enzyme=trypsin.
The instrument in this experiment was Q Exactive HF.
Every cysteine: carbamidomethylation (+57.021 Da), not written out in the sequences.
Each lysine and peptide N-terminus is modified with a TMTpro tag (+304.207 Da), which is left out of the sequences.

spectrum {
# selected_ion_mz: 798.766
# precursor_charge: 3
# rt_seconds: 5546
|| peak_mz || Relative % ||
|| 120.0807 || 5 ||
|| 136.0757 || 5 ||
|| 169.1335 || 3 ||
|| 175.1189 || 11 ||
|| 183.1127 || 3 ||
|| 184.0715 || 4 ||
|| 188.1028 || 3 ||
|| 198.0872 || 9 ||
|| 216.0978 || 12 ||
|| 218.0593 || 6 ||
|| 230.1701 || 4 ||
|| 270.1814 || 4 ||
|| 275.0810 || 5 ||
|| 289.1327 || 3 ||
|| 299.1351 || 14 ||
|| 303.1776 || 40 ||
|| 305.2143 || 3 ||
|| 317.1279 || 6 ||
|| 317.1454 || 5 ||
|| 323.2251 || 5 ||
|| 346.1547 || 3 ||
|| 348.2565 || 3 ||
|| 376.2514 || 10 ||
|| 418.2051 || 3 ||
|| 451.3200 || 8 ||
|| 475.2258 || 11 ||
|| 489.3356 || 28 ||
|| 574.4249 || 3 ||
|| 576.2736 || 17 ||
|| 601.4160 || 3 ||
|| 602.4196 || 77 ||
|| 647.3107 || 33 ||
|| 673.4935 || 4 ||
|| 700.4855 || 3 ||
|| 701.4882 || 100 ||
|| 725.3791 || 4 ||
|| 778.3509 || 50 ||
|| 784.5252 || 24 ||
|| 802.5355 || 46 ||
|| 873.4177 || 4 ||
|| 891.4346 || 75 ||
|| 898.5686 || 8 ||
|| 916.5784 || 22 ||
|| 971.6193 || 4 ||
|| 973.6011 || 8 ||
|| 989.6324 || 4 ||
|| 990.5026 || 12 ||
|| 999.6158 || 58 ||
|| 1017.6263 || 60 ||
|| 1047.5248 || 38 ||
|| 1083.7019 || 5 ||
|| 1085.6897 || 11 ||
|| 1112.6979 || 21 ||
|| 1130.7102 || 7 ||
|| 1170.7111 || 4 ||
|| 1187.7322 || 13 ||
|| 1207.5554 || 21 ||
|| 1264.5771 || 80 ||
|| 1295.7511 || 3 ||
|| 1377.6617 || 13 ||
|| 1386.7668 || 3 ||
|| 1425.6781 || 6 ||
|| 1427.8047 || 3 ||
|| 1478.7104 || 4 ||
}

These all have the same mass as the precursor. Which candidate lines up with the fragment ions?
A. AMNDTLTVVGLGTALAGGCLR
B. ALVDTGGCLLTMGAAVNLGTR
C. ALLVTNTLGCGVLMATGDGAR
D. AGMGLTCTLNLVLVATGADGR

Selected: C, ALLVTNTLGCGVLMATGDGAR. The b and y ions that match come to 2 for A, 3 for B, 23 for C and 6 for D.

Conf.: confident, 99%
Peak identities: [(175.1189, "y(1)"), (188.1028, "int TN-CO"), (198.0872, "int TN-H2O"), (216.0978, "int TN"), (218.0593, "int GC"), (270.1814, "int GVL"), (275.0810, "int GCG"), (299.1351, "int TNT-H2O"), (303.1776, "y(3)"), (305.2143, "cleaved tag"), (317.1279, "int CGV"), (317.1454, "int TNT"), (348.2565, "a(1)"), (376.2514, "b(1)"), (418.2051, "y(4)"), (475.2258, "y(5)"), (489.3356, "b(2)"), (574.4249, "a(3)"), (576.2736, "y(6)"), (602.4196, "b(3)"), (647.3107, "y(7)"), (673.4935, "a(4)"), (701.4882, "b(4)"), (778.3509, "y(8)"), (784.5252, "b(5)-H2O"), (802.5355, "b(5)"), (873.4177, "y(9)-H2O"), (891.4346, "y(9)"), (898.5686, "b(6)-H2O"), (916.5784, "b(6)"), (989.6324, "a(7)"), (990.5026, "y(10)"), (999.6158, "b(7)-H2O"), (1017.6263, "b(7)"), (1047.5248, "y(11)"), (1112.6979, "b(8)-H2O"), (1130.7102, "b(8)"), (1170.7111, "b(9)-NH3"), (1187.7322, "b(9)"), (1207.5554, "y(12)"), (1264.5771, "y(13)"), (1377.6617, "y(14)"), (1386.7668, "b(11)-H2O"), (1478.7104, "y(15)")]